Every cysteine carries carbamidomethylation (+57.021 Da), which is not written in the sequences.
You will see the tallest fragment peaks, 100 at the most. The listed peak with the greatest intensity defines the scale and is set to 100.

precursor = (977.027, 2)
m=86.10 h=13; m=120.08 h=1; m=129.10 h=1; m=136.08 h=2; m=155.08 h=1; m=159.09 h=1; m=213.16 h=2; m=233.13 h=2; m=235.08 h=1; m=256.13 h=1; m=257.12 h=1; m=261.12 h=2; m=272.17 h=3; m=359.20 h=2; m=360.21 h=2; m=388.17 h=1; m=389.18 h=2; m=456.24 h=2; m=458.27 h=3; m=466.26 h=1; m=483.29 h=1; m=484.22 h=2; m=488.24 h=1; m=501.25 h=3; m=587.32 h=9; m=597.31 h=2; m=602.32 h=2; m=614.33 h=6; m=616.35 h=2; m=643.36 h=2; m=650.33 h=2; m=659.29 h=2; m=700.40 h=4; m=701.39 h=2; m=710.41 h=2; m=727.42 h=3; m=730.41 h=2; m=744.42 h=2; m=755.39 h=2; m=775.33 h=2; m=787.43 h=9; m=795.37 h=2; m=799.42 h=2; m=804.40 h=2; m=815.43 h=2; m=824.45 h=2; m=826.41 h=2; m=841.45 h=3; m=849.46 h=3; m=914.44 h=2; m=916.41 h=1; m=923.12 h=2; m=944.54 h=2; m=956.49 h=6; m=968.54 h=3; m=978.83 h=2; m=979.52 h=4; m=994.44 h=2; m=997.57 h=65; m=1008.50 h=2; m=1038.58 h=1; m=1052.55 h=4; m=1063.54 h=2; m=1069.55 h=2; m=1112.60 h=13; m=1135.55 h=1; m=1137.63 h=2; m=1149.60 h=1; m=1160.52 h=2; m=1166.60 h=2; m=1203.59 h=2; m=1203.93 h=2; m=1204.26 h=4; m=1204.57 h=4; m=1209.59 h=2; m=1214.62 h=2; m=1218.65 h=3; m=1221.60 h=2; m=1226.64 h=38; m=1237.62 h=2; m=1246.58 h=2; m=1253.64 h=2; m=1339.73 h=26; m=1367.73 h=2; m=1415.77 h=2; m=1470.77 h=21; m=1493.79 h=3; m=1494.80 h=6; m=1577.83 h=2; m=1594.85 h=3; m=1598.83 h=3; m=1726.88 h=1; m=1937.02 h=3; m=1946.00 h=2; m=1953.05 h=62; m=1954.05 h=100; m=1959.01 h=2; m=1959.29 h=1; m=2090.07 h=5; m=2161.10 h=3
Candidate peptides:
1. LLAGQMLNDPLSIEVSPR	0.98
Modifications: none; Chemical formula: C85H145N23O27S; Theoretical neutral mass: 1952.0401 Da; Backbone bonds with an ion: 12 of 17; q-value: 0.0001
Interpreted peaks: 359.20 y3 | 458.27 y4 | 587.32 y5 | 700.40 y6 | 787.43 y7 | 997.57 y9 | 1112.60 y10 | 1226.64 y11 | 1339.73 y12 | 1470.77 y13 | 1598.83 y14 | 1726.88 y16 | 483.29 b5 | 614.33 b6 | 727.42 b7 | 841.45 b8 | 956.49 b9 | 1166.60 b11 | 1253.64 b12 | 1594.85 b15 | 1209.59 y11-NH3 | 466.26 b5-NH3 | 597.31 b6-NH3 | 824.45 b8-NH3 | 1149.60 b11-NH3 | 1577.83 b15-NH3 | 1953.05 precursor | 388.17 internal-AGQM | 86.10 Imm-L/I | 1954.05 precursor 13C

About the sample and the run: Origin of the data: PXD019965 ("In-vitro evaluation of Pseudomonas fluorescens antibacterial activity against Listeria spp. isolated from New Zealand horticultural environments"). Sample source (organism): Pseudomonas fluorescens. Recorded for this sample: material: cells; medium: BHI broth; time: 24 h growth; extract: whole-cell lysate, tryptic digest. Enzyme used for proteolysis: trypsin. The instrument was TripleTOF 6600.